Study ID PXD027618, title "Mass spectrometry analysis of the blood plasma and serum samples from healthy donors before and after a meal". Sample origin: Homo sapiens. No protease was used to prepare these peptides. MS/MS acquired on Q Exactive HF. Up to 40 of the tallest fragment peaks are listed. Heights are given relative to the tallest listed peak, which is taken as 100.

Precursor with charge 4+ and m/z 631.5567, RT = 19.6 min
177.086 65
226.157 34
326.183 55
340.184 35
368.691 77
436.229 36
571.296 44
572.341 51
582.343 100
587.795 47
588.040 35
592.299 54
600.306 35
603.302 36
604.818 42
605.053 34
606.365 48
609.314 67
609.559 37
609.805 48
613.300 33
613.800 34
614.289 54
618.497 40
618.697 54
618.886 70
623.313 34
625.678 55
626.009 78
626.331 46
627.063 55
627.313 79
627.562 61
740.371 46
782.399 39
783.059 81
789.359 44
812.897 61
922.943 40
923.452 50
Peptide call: TGPKASHGYGGKFGVEQDRMDKSA
Chance of being right: 60%
Identified fragments: 177.086 y2 | 812.897 y15 2+ | 922.943 y17 2+ | 340.184 b7 2+ | 368.691 b8 2+ | 571.296 b12 2+ | 783.059 b22 3+ | 627.063 precursor-H2O 4+ | 627.313 precursor-NH3 4+ | 627.562 precursor-NH3 4+ M+1 | 923.452 y17 2+ M+1